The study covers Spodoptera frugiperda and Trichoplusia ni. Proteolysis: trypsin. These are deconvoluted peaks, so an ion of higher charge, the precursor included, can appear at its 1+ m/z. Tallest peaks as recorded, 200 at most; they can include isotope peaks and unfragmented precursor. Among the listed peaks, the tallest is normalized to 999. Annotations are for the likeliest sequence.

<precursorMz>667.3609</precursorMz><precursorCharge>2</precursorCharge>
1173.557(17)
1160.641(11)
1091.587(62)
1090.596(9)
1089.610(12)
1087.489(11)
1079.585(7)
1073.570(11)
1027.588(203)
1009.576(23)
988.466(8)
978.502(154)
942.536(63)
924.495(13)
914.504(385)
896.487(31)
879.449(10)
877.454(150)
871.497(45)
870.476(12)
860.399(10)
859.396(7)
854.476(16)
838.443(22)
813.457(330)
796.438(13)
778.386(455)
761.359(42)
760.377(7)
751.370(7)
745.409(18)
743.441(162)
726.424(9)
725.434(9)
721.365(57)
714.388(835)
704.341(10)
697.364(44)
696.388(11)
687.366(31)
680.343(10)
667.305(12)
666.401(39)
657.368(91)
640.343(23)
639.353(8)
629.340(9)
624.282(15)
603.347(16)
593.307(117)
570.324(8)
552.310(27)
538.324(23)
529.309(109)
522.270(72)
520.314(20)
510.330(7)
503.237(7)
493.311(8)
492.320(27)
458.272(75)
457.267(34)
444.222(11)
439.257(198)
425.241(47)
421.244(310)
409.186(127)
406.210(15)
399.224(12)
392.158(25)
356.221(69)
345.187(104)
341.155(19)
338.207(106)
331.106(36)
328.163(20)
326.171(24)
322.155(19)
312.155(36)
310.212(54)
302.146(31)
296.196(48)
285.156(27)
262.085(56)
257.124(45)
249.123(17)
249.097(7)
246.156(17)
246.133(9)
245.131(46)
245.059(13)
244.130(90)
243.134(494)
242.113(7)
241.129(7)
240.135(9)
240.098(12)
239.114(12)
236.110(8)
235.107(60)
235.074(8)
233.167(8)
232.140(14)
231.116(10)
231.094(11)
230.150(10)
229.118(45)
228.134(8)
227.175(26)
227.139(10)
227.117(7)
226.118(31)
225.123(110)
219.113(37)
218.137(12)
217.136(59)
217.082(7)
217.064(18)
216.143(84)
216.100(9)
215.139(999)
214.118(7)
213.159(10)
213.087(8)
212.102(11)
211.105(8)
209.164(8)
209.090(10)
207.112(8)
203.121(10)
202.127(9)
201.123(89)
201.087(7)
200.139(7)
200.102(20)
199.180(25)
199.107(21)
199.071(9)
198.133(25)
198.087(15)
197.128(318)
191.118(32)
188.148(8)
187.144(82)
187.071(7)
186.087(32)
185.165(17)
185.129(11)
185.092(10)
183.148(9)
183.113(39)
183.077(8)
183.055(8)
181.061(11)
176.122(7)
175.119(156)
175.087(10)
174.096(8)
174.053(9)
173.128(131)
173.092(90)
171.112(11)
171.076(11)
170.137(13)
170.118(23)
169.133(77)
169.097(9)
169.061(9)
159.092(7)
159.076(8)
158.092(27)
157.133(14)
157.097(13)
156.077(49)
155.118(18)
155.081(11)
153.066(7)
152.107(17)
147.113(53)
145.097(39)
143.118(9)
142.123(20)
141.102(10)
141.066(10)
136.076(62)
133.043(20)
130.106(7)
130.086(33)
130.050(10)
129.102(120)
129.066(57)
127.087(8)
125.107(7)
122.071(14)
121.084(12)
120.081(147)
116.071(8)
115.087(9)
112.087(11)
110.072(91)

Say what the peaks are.
175.119 y(1), 322.155 y(2), 409.186 y(3), 522.270 y(4), 593.307 y(5), 721.365 y(6), 778.386 y(7), 877.454 y(8), 978.502 y(9), 1091.587 y(10), 243.134 b(2), 356.221 b(3), 457.267 b(4), 158.092 y(1)-NH3, 345.187 y(3)-CH4SO, 392.158 y(3)-NH3, 458.272 y(4)-CH4SO, 529.309 y(5)-CH4SO, 657.368 y(6)-CH4SO, 704.341 y(6)-NH3, 714.388 y(7)-CH4SO, 760.377 y(7)-H2O, 761.359 y(7)-NH3, 813.457 y(8)-CH4SO, 914.504 y(9)-CH4SO, 1027.588 y(10)-CH4SO, 1073.570 y(10)-H2O, 225.123 b(2)-H2O, 338.207 b(3)-H2O, 439.257 b(4)-H2O, 538.324 b(5)-H2O, 215.139 a(2), 257.124 int(GQA), 285.156 int(VGQ), 112.087 immonium R-NH3, 176.122 y(1)+i, 216.143 a(2)+i

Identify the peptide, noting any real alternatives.
EILTVGQAISM[+15.9949]R [very high, 99%]

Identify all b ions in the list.
b2, b3 and b4.

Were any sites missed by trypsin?
Count: 0.

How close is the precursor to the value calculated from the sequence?
Calc. m/z 667.3608, error +0.1 ppm.

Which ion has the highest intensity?
m/z 215.139 corresponds to a(2), i.e. the first 2 residues (EI), charge 1+, minus CO.